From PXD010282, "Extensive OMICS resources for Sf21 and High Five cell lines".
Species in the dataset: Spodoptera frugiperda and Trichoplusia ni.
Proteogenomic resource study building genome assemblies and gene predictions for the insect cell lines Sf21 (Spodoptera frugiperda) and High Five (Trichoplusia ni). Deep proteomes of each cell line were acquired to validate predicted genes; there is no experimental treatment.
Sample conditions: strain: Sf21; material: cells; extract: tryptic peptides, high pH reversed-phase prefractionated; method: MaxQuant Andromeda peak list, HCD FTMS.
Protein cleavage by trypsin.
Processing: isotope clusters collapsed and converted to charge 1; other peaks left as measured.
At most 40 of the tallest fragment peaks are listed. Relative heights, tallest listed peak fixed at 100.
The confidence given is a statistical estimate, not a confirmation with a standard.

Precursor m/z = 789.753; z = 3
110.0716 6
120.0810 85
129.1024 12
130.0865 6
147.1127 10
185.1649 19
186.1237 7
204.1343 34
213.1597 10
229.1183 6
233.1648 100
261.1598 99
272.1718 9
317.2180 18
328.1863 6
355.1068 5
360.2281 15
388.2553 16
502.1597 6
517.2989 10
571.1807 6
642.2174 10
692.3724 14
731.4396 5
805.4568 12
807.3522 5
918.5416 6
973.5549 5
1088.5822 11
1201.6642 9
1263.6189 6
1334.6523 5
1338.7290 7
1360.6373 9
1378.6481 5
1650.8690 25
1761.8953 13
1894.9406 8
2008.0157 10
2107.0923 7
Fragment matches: 233.1648 -> a2 | 261.1598 -> b2 | 120.0810 -> imm. F | 204.1343 -> y2 | 1650.8690 -> y15 | 185.1649 -> int LV-28 | 317.2180 -> y3 | 388.2553 -> y4 | 360.2281 -> b3 | 1761.8953 -> y16-18 | 129.1024 -> y1-18 | 1088.5822 -> y10 | 147.1127 -> y1 | 517.2989 -> y5 | 213.1597 -> int LV | 2008.0157 -> y18 | 1201.6642 -> y11 | 1894.9406 -> y17 | 2107.0923 -> y19 | 186.1237 -> y2-18 | 1338.7290 -> y12 | 110.0716 -> imm. H | 328.1863 -> int VLD | 130.0865 -> y1-17 | 229.1183 -> int LD | 973.5549 -> y9
Putative peptide: FLVLDEPTNHLDIETIEALGK [99%]
Calculated monoisotopic mass: 2366.2369 Da | Matched intensity: 84% | Cleavages seen: 13 of 20 | Observed mass: 2366.237 Da | Specificity: one end was not made by the enzyme